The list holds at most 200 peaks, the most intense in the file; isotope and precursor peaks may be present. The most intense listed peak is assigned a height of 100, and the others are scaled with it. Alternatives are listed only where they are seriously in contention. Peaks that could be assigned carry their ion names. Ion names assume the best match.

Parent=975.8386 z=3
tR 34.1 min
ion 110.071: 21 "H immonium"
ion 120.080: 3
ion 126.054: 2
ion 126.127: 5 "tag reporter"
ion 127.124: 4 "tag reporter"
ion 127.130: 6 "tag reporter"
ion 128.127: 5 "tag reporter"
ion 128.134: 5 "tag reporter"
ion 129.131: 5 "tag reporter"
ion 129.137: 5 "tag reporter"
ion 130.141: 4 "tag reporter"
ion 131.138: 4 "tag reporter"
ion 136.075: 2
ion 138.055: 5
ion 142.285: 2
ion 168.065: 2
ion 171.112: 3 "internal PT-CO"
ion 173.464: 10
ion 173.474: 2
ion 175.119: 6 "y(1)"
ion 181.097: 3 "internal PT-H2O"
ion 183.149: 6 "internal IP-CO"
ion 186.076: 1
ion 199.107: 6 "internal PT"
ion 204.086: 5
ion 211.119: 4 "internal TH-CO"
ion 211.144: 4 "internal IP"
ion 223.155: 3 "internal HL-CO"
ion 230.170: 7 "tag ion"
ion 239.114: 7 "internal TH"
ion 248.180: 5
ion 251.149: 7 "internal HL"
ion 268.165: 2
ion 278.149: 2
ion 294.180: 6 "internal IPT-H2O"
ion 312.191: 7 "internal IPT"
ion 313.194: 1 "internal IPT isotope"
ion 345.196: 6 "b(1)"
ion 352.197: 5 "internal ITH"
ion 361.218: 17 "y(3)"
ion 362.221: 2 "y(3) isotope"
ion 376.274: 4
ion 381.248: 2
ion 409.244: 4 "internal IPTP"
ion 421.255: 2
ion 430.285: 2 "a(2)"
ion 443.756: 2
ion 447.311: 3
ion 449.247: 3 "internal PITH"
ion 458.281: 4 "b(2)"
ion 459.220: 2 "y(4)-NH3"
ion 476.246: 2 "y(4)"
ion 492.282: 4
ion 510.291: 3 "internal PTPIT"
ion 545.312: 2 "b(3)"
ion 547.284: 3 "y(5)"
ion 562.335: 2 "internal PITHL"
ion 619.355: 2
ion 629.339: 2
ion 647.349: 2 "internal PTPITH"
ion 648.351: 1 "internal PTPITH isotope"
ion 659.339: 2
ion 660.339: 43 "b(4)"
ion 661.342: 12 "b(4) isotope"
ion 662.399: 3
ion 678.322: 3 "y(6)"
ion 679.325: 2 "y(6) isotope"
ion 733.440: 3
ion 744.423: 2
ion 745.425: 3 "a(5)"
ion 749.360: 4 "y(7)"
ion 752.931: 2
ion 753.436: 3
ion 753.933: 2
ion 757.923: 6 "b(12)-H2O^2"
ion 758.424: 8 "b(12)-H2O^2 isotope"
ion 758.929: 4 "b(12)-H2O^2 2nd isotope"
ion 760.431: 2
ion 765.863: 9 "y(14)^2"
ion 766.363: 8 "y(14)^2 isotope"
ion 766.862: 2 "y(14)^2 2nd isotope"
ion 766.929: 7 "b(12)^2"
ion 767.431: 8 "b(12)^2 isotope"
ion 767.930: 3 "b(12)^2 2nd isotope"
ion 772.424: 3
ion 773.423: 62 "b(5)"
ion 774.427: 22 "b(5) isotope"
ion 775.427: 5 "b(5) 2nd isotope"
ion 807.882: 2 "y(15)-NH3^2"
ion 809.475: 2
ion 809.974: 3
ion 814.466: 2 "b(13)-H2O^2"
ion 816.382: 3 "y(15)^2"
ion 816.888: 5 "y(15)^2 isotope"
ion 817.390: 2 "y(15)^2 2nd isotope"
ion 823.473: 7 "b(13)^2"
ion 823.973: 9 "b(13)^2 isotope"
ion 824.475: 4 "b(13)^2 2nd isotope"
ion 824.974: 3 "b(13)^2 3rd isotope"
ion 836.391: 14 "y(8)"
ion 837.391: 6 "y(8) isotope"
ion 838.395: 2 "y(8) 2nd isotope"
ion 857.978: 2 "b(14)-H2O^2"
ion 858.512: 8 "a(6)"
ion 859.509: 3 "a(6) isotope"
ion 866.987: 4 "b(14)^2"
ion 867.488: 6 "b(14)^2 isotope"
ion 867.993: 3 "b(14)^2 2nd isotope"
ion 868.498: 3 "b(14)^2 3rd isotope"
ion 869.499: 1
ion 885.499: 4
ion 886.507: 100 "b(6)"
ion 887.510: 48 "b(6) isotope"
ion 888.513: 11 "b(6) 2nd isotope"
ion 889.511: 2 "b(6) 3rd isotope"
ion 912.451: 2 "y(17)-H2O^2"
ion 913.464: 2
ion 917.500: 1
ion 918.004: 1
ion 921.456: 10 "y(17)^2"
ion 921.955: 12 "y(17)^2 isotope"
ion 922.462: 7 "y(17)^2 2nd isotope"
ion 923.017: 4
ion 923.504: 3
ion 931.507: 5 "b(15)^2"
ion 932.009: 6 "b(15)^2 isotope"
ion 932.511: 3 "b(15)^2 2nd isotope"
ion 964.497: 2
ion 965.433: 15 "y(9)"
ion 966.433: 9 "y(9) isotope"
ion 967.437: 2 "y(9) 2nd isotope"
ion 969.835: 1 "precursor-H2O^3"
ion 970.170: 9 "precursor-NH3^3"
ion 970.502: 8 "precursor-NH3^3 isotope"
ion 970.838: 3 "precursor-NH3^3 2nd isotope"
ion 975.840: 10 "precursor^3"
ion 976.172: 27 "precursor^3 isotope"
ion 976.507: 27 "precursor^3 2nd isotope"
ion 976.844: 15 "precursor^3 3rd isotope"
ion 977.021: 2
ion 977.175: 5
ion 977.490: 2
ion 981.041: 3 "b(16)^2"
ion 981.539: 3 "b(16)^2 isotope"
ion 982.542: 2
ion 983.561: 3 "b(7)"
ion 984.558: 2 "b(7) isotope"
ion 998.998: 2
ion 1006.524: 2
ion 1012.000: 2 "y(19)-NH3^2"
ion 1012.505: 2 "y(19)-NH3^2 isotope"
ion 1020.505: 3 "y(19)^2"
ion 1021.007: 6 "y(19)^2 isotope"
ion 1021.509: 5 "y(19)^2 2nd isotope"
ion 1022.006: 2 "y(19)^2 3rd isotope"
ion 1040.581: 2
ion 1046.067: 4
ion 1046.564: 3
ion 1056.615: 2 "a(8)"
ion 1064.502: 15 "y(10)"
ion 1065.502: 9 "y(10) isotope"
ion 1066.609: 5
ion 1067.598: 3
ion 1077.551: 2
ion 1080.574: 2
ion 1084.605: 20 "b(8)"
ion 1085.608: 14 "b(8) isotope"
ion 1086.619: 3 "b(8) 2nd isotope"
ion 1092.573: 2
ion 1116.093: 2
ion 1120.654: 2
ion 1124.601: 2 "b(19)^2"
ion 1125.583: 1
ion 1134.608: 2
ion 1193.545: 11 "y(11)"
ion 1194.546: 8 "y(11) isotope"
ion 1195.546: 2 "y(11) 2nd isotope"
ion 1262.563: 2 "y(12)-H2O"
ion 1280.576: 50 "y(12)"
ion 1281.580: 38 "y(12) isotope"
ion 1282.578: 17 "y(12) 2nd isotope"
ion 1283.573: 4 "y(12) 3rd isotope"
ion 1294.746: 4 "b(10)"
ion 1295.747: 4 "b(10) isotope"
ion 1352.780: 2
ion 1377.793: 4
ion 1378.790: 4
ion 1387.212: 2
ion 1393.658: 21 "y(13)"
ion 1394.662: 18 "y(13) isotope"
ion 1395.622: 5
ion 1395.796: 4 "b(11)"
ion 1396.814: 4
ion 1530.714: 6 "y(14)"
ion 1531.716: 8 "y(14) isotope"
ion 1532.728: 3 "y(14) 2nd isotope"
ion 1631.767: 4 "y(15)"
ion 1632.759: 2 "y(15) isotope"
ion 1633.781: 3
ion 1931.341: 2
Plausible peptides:
  (+229.16)-DISDLIPTPITHLSEVESAMADSVR (confidence 99%)
Formula: C123[13C]4H210N31[15N]O44S; Precursor mass error: -2.2 ppm; Share of listed intensity explained: 86%; Bond coverage: 22 of 24; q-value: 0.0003; From protein: Short/branched chain specific acyl-CoA dehydrogenase, mitochondrial (CTHT_0037110, G0S7P9); Position in protein: 46-70; Species: Chaetomium thermophilum; Observed mass: 2924.494 Da; Residues whose order the peaks leave open: P9-I10, S23-V24

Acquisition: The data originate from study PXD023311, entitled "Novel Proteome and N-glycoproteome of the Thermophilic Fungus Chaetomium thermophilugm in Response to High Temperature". The sample derives from Thermochaetoides thermophila. Sample conditions: strain: CGMCC 3.17990; material: mycelium; medium: CCM medium; time: 3 days growth; temperature: 30, 50 and 55 °C mixed in one TMT set; fraction: 18. The enzyme used for digestion was trypsin. The measurements used Q Exactive Plus as the mass spectrometer and HCD for fragmentation.